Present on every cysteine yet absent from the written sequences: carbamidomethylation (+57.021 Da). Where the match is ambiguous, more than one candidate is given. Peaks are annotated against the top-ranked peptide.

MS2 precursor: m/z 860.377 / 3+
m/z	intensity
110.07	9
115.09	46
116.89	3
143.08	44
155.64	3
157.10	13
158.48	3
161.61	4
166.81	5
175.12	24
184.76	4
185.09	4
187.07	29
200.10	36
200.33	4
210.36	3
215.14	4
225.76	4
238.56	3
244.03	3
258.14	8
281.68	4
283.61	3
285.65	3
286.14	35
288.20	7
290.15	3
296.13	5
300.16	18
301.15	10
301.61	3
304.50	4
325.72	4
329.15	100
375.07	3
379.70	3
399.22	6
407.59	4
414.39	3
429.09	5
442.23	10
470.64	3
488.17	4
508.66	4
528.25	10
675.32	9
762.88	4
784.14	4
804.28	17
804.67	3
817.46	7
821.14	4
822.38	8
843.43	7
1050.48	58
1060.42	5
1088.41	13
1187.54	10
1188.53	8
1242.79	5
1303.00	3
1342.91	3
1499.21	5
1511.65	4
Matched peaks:
m/z 175.12: y1 +R
m/z 290.15: y2 +D
m/z 528.25: y4 +TH
m/z 675.32: y5 +F
m/z 822.38: y6 +F
m/z 1050.48: y8 +PM
m/z 1187.54: y9 +H
m/z 143.08: b1 +[Carbamyl]-V
m/z 200.10: b2 +G
m/z 329.15: b3 +E
m/z 442.23: b4 +L
m/z 115.09: a1
m/z 301.15: a3
m/z 157.10: internal PS-CO
m/z 185.09: internal PS
m/z 187.07: internal GE
m/z 300.16: internal GEL
m/z 110.07: imm. H
Putative peptide: [Carbamyl]-VGELPSETCNDFHPMFFTHDR
Estimated confidence: confident
Chemical formula: C112H159N31O36S2; Protein: Engulfment and cell motility protein 1 (ELMO1, Q92556); Residues: 430-450; Taxon: Homo sapiens; Precursor neutral mass: 2578.109 Da; Residues whose order the peaks leave open: P5-F12, P14-M15, T18-H19

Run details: The sample is from Homo sapiens. Experimental condition: clinical group: histologically normal; time: adult; material: monocytes; extract: basic reversed-phase peptide fractionation; method: basic reversed-phase fractionation, LTQ Orbitrap Velos; fraction: 12. For digestion, trypsin was used. The spectra were recorded with HCD fragmentation.